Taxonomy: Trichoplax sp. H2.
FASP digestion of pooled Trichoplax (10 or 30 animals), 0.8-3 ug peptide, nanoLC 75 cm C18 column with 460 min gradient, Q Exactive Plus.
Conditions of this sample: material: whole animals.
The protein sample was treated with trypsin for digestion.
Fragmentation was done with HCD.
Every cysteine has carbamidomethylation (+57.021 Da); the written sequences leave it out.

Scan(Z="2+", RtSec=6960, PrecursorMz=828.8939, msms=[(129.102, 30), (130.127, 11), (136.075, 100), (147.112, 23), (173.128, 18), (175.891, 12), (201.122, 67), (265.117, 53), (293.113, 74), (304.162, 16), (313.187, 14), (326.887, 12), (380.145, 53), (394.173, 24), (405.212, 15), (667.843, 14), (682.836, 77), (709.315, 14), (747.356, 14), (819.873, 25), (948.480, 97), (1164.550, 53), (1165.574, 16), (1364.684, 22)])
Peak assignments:
- 147.112: y1 +K
- 394.173: y3 +SC
- 948.480: y8
- 1164.550: y10 +TD
- 1364.684: y12 +SL
- 682.836: y12 2+
- 747.356: y13 2+ +E
- 293.113: b2 +YE
- 380.145: b3 +S
- 129.102: y1-H2O
- 265.117: a2
- 819.873: parent-H2O 2+
- 173.128: internal-SL-CO
- 201.122: internal-SL
- 313.187: internal-PSK
- 136.075: imm(Y)
Top hit: YESLTDPSKLESCK (confidence 99%)
Elemental formula: C70H113N17O27S; Calculated mass: 1655.7713 Da; Precursor error: +1.2 ppm; Observed mass: 1655.773 Da; Stretches of unproven order: T5-D6, P7-E11, S12-C13